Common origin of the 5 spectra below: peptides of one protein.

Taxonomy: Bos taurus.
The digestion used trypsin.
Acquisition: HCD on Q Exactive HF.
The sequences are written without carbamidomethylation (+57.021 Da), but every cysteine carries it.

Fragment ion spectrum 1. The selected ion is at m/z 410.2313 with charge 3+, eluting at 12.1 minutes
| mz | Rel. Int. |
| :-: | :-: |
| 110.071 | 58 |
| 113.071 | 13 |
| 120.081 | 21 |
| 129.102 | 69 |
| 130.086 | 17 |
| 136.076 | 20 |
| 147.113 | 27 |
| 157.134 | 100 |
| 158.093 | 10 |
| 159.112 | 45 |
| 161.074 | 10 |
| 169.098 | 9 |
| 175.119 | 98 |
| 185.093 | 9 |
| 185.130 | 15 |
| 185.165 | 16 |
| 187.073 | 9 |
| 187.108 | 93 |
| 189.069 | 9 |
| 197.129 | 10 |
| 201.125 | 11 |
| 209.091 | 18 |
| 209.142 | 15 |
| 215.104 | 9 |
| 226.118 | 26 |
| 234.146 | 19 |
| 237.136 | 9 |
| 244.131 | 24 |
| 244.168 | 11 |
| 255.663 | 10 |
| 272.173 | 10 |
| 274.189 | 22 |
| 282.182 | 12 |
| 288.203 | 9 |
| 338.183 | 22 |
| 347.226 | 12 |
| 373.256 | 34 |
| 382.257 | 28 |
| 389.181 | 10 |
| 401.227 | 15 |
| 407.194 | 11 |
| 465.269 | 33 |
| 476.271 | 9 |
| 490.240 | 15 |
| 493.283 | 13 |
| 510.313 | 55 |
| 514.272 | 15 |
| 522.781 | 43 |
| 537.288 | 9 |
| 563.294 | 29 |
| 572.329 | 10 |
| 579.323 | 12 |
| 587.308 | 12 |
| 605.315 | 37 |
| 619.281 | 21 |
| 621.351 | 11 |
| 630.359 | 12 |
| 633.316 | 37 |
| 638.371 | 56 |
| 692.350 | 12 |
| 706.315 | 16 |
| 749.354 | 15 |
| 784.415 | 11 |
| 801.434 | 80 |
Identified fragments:
ion	m/z
y1 +R	175.12
y2 +V	274.19
y3 +V	373.26
y4 +H	510.31
y4²⁺	255.66
y5 +Q	638.37
y6 +Y	801.43
y6²⁺	401.23
y7²⁺ +K	465.27
y8²⁺ +D	522.78
y9²⁺ +L	579.32
b2 +AL	185.13
y1-NH3	158.09
y4-NH3	493.28
y5-NH3	621.35
y6-NH3	784.42
y8-NH3²⁺	514.27
a2	157.13
int HV-CO	209.14
int HV	237.14
int DK	244.13
int DKY	407.19
imm H	110.07
imm Y	136.08
Best candidate: ALDKYQHVVR
ID confidence: 0.99

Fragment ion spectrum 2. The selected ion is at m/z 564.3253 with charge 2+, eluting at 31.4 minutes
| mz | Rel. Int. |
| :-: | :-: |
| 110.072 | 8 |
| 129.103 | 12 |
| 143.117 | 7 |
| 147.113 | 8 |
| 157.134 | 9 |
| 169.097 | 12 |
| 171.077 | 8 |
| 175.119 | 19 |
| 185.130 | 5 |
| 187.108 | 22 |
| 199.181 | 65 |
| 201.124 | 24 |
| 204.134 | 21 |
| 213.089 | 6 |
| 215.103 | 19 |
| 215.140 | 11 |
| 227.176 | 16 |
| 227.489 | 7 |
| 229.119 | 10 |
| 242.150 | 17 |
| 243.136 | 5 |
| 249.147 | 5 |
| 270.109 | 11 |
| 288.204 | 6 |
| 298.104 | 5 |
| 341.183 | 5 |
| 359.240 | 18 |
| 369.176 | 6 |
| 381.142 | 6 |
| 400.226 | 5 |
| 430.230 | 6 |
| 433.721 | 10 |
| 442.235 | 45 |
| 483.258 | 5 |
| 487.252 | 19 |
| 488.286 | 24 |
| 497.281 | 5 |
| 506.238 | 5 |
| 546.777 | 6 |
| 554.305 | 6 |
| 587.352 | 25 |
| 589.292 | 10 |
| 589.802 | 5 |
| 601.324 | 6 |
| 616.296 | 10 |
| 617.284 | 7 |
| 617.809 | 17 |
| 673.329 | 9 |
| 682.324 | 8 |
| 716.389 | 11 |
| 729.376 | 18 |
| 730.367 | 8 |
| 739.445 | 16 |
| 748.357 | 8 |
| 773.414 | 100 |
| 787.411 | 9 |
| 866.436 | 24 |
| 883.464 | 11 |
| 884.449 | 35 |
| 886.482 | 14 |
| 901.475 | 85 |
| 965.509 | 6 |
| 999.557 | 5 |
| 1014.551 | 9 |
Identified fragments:
ion	m/z
y1 +R	175.12
y2 +L	288.20
y3 +A	359.24
y4 +E	488.29
y5 +V	587.35
y6 +E	716.39
y7 +G	773.41
y8 +Q	901.48
y9 +L	1014.55
b2 +LL	227.18
y8-H2O	883.46
y8-NH3	884.45
y8-H2O²⁺	442.24
a2	199.18
int AL-CO	157.13
int AL	185.13
int EV-CO	201.12
int EV	229.12
int LQ	242.15
Best candidate: LLQGEVEALR
ID confidence: 0.99
Probable co-eluting peptide: VDIEGPDVHLEGPEGK [z=3] - y1 147.11, y2 204.13, b2 215.10, y4 430.23, y5 487.25, y6 616.30, y7 729.38, y8 866.44, y9 965.51

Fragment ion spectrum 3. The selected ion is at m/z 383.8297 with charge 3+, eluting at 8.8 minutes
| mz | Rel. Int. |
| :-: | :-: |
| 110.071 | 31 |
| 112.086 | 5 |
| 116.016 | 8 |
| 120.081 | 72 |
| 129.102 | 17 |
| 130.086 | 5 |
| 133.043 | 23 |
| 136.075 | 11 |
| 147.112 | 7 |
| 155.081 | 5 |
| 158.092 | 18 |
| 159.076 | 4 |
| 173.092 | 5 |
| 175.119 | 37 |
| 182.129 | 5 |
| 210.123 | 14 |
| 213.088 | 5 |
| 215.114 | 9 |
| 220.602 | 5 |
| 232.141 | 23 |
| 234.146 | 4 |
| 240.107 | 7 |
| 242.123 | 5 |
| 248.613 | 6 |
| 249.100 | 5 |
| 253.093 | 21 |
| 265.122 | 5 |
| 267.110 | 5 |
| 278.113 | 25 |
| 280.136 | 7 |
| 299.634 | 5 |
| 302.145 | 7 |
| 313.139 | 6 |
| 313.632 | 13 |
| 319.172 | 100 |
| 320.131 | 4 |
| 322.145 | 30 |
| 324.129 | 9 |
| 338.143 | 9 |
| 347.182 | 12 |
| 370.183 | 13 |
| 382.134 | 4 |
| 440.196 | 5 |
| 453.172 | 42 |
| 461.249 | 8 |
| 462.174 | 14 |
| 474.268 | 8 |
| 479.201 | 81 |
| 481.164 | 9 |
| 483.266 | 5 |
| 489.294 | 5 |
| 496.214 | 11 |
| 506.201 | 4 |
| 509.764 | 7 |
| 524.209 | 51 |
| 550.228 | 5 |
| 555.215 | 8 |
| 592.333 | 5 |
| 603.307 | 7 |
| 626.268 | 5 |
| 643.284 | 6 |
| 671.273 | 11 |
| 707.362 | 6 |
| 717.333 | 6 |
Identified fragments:
ion	m/z
y1 +R	175.12
y2 +G	232.14
y3 +S	319.17
y4 +C	479.20
y4²⁺	240.11
y5 +F	626.27
b3 +AEH	338.14
b4 +D	453.17
b5 +A	524.21
b6 +F	671.27
y1-NH3	158.09
y2-NH3	215.11
y3-NH3	302.15
y4-NH3	462.17
b3-H2O	320.13
b5-H2O	506.20
a2	173.09
a5	496.21
a6	643.28
int EH-H2O	249.10
int HD	253.09
int EH	267.11
int HDA	324.13
int EHD	382.13
imm H	110.07
imm R-NH3	112.09
imm F	120.08
imm C(cam)	133.04
Best candidate: AEHDAFCSGR
ID confidence: 0.99

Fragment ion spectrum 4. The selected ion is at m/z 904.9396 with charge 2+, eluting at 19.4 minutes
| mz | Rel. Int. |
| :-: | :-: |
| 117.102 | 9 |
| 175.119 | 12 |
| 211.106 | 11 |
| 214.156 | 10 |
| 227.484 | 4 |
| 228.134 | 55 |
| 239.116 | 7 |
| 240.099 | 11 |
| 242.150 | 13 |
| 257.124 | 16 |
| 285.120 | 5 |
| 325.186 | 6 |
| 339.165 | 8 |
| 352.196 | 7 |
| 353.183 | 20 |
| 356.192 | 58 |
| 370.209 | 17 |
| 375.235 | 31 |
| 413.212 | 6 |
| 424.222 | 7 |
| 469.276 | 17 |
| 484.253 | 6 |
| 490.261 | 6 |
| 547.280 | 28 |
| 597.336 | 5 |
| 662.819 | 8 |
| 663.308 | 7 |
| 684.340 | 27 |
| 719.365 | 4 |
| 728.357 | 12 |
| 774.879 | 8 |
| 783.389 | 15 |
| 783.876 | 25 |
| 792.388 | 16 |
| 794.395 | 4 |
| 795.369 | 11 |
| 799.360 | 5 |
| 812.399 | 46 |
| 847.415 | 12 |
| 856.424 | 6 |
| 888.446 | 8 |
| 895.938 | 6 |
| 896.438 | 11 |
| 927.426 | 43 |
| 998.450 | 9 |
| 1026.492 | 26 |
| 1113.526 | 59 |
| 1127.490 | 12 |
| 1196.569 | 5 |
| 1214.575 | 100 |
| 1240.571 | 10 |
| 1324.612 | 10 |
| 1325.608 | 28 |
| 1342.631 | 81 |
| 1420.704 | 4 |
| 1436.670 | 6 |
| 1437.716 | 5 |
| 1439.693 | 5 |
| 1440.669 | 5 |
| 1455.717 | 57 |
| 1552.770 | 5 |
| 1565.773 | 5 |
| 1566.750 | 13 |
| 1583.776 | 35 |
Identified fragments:
ion	m/z
y3 +HEK	413.21
y4 +A	484.25
y7 +EGE	799.36
y8 +Q	927.43
y9 +A	998.45
y10 +E	1127.49
y11 +L	1240.57
y13 +AQ	1439.69
y14 +L	1552.77
b2 +QQ	257.12
b3 +L	370.21
b11	1196.57
b12 +E	1325.61
b2-H2O	239.12
b2-NH3	240.10
b3-H2O	352.20
b3-NH3	353.18
b4-NH3	424.22
b7-NH3	794.40
p-H2O²⁺	895.94
p-NH3²⁺	896.44
Best candidate: QQLAQLEAQEGEAHEK
ID confidence: 0.99

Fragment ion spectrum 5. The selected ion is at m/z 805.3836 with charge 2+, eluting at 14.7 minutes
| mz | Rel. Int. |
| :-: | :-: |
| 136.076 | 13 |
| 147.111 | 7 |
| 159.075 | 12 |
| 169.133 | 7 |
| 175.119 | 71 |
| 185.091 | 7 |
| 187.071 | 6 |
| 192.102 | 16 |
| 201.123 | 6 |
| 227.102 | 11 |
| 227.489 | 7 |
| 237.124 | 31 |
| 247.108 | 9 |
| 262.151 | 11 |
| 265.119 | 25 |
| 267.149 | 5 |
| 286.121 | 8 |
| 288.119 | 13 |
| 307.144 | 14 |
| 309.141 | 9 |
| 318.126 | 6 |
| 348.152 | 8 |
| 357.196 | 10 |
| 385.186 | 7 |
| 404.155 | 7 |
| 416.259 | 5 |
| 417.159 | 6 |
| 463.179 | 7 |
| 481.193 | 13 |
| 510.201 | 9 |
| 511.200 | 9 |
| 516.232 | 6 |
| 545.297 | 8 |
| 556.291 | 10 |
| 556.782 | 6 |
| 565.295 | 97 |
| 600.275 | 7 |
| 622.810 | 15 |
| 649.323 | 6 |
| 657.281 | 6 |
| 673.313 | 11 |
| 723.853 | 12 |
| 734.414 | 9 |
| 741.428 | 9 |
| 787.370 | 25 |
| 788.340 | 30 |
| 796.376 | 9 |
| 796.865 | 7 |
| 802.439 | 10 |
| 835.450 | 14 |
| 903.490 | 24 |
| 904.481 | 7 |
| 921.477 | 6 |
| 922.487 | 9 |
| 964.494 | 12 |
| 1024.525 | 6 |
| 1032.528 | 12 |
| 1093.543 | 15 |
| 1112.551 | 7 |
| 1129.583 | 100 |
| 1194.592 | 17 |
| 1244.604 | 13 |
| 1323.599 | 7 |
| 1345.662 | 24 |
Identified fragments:
ion	m/z
y1 +R	175.12
y3 +LQ	416.26
y4 +E	545.30
y6 +EK	802.44
y7 +T	903.49
y8 +E	1032.53
y9 +P	1129.58
y9²⁺	565.30
y10 +D	1244.60
y10²⁺	622.81
y11 +T	1345.66
y12²⁺ +T	723.85
b2 +YT	265.12
b4 +TD	481.19
y9-NH3	1112.55
y9-H2O²⁺	556.29
y9-NH3²⁺	556.78
b2-H2O	247.11
b3-H2O	348.15
b4-H2O	463.18
a2	237.12
p-H2O²⁺	796.38
p-NH3²⁺	796.87
int PE	227.10
imm Y	136.08
Best candidate: YTTDPETEKELQR
ID confidence: 0.90
Probable co-eluting peptide: TGEETEETSSSNLVK [z=2] - y1 147.11, b2 159.08, b3 288.12, b4 417.16, y8 835.45, y9 964.49

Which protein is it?
Periplakin (PPL, F1N2K8).